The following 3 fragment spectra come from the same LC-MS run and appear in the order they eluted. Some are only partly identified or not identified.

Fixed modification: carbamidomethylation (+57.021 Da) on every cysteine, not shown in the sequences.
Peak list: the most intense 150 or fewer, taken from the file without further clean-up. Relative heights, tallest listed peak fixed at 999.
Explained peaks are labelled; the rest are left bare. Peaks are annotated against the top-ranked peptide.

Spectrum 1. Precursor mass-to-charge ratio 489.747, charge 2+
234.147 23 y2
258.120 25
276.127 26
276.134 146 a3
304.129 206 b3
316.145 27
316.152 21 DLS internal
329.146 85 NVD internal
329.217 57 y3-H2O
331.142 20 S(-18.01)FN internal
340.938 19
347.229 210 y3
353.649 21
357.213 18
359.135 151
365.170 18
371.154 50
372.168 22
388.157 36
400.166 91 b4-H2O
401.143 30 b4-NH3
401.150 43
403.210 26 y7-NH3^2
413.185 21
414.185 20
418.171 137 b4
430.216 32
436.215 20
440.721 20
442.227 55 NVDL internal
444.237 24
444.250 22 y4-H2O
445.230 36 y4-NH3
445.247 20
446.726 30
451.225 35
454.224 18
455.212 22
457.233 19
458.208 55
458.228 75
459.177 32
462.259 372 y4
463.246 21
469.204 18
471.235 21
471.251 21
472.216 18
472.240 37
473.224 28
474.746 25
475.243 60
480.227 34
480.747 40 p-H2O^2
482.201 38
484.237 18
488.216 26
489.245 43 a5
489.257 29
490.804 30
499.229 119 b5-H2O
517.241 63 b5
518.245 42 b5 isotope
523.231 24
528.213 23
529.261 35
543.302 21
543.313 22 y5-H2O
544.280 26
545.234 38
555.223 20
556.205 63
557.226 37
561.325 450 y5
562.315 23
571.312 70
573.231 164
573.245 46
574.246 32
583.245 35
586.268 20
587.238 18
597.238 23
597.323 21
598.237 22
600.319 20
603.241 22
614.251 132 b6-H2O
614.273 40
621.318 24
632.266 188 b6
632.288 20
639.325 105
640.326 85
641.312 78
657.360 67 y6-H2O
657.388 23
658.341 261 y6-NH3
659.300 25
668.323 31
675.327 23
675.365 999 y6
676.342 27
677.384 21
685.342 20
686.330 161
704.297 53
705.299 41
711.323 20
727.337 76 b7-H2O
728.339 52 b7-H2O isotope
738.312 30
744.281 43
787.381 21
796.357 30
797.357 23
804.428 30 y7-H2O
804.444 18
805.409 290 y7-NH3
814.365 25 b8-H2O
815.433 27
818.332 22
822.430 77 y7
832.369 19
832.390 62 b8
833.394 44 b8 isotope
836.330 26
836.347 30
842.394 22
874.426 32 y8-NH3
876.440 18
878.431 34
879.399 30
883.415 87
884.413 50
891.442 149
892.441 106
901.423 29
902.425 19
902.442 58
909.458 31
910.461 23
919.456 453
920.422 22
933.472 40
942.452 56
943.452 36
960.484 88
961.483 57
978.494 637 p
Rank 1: SS(-18.01)FNVDLSK
ID confidence: possible
Close rivals: S(-18.01)SFNVDLSK (unlikely)

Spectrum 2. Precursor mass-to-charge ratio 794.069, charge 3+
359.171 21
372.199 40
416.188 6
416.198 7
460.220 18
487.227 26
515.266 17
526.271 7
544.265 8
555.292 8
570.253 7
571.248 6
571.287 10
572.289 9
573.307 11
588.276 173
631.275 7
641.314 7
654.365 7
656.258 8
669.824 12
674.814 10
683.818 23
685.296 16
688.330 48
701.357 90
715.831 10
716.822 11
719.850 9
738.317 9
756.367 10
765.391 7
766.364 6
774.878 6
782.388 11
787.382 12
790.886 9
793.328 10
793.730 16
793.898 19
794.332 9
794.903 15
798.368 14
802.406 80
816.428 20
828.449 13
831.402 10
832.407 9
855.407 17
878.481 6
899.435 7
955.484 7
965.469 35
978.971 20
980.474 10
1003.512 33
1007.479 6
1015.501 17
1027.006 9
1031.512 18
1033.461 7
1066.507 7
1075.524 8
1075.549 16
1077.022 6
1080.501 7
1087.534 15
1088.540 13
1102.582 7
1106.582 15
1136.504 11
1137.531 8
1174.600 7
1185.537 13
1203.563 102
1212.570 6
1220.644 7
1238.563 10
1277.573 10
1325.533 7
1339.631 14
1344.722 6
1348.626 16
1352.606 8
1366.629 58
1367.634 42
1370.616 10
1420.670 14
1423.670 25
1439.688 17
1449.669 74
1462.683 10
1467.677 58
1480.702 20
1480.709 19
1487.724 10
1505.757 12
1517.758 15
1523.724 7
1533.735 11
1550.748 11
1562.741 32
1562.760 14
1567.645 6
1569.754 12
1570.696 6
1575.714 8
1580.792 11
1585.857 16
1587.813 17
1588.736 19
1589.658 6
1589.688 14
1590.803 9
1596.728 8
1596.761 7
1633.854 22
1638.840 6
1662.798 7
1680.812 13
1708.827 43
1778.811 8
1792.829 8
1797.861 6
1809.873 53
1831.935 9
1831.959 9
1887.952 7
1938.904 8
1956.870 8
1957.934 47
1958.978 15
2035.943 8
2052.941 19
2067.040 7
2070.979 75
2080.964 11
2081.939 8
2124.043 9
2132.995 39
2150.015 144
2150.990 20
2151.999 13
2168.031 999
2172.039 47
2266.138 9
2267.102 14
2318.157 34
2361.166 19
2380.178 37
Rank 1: unassigned

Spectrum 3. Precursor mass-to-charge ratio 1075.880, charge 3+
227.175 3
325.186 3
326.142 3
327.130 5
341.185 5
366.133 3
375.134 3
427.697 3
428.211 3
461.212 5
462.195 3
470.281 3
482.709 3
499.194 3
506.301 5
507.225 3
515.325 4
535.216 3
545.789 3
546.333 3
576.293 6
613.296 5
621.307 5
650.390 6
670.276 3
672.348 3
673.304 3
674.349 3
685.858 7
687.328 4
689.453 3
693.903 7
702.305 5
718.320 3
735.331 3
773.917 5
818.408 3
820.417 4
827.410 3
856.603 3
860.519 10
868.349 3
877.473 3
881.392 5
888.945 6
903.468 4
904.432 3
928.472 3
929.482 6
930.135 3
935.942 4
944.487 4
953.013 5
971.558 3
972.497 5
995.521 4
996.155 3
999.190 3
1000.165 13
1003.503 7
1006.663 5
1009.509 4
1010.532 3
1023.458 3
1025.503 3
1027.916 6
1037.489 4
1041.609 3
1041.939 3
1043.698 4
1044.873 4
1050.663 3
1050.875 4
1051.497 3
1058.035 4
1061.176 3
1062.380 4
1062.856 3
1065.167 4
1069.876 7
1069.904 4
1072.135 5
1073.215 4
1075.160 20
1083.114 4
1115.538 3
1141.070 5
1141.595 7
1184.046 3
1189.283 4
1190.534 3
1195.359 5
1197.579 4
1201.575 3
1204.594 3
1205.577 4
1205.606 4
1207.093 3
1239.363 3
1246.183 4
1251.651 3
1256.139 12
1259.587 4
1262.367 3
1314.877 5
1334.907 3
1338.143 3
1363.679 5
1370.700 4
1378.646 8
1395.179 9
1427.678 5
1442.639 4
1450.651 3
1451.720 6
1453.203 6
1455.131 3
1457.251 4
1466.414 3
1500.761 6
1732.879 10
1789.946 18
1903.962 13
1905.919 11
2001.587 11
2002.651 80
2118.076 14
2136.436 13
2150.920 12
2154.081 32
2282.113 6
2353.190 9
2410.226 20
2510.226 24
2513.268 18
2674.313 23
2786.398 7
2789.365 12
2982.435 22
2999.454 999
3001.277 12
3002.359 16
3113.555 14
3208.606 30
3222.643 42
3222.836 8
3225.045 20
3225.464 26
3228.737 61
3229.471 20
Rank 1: unidentified

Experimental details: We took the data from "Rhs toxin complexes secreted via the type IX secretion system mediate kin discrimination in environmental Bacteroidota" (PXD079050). Biological source: Chryseobacterium nematophagum. Digestion protease: trypsin. Acquisition was done on timsTOF HT.